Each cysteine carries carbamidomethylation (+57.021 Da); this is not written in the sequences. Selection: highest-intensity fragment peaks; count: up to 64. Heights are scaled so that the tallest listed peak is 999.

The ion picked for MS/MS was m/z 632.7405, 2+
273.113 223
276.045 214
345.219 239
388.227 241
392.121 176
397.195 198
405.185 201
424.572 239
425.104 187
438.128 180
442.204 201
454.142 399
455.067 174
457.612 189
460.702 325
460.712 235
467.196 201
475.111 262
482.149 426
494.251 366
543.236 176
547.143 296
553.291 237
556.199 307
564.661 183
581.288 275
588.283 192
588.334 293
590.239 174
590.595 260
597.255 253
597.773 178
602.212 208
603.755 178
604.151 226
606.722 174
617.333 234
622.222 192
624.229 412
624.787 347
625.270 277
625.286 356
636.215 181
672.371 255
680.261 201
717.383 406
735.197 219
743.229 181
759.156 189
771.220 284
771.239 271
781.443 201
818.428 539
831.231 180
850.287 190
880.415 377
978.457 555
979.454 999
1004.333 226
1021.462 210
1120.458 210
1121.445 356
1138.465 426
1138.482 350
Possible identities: no reliable match
Neutral mass: 1263.466 Da

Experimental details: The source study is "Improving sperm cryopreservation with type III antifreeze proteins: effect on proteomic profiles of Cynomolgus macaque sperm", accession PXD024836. The proteins underwent trypsin digestion. Instrument = timsTOF Pro.